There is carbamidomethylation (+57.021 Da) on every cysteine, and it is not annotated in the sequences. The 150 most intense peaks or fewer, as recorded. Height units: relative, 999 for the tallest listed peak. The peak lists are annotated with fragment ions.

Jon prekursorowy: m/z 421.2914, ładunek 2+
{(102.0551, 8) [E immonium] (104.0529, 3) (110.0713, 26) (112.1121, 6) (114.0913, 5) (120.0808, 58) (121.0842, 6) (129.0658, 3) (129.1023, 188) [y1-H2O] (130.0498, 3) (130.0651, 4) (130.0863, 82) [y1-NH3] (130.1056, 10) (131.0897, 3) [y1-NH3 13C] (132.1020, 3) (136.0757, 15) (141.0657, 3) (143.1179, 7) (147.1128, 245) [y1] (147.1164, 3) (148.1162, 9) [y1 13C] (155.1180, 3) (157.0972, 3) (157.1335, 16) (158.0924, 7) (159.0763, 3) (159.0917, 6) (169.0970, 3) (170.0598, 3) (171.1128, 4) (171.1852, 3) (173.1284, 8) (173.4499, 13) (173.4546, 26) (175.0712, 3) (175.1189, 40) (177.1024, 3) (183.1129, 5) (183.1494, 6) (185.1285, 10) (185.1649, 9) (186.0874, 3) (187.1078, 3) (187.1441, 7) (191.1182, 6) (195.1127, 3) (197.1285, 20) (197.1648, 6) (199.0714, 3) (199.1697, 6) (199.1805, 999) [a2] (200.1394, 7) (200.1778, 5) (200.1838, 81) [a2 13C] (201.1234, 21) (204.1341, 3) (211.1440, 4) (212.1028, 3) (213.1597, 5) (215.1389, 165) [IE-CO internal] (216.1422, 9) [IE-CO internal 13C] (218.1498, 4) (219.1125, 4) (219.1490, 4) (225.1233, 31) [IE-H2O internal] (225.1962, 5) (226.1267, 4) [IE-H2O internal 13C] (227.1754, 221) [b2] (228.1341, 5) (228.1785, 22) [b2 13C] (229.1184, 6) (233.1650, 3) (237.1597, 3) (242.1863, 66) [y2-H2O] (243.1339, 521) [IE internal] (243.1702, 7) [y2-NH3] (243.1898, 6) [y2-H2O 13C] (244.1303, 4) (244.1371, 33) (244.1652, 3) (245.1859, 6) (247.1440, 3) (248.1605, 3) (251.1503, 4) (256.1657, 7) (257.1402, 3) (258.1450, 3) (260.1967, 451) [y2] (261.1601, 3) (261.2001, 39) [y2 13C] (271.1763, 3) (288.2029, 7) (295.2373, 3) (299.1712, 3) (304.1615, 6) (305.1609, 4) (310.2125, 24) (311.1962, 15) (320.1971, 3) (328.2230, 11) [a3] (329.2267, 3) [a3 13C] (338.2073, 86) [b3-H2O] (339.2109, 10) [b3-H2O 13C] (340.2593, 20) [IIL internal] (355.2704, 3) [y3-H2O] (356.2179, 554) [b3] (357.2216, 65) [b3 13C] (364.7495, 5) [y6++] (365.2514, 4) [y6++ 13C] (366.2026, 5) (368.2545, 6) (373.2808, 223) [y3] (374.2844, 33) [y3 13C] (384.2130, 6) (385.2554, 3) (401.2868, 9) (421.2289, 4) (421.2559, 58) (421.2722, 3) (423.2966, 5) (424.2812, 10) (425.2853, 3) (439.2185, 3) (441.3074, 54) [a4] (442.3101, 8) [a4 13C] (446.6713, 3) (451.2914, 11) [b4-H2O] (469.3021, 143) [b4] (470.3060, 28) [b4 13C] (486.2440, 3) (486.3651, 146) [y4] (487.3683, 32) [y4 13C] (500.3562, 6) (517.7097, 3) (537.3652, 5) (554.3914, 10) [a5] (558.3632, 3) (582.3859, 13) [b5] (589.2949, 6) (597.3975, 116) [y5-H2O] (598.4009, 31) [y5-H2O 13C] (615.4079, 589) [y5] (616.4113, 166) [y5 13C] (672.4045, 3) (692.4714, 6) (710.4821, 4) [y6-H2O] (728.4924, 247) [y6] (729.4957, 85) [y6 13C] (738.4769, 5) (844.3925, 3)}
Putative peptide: LIEIILK
Reliability: 0.50
Competing matches: LIEILIK 0.50
Mass alone cannot separate the I and L versions.

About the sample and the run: Species listed for the study: Sulfurospirillum multivorans and Sulfurospirillum cavolei NBRC 109482. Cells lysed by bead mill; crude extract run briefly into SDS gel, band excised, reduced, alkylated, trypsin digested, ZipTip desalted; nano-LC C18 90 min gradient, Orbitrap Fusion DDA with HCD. The sample: material: cells; extract: crude extract, short SDS gel cleanup. Digestion enzyme: trypsin. Acquired on Orbitrap Fusion with HCD.